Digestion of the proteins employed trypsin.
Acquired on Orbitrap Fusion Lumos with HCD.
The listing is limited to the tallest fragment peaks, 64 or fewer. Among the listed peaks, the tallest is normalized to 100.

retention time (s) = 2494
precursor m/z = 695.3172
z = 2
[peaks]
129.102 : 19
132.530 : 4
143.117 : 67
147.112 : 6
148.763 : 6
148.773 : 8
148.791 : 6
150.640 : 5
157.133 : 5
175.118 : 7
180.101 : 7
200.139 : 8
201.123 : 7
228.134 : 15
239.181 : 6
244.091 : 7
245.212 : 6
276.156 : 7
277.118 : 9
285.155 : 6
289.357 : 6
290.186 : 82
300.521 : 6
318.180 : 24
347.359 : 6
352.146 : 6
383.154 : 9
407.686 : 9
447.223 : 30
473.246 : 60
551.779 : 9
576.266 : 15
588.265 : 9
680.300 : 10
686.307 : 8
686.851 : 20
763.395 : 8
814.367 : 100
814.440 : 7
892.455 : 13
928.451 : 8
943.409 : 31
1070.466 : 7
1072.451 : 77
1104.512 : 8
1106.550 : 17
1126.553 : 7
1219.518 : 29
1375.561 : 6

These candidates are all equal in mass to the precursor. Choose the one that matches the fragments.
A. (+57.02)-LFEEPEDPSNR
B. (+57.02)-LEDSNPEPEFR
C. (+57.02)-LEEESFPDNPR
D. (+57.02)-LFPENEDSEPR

A, which is (+57.02)-LFEEPEDPSNR. b and y ions that find a matching peak: 10 for A, 2 for B, 2 for C and 4 for D.

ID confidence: good
Labelled peaks: a1+ at 143.117 | y1+ at 175.118 | internal FE at 277.118 | a2+ at 290.186 | b2+ at 318.180 | y7++ at 407.686 | b3+ at 447.223 | y4+ at 473.246 | b4+ at 576.266 | precursor-H2O++ at 686.307 | y7+ at 814.367 | y8+ at 943.409 | y9+ at 1072.451 | y10+ at 1219.518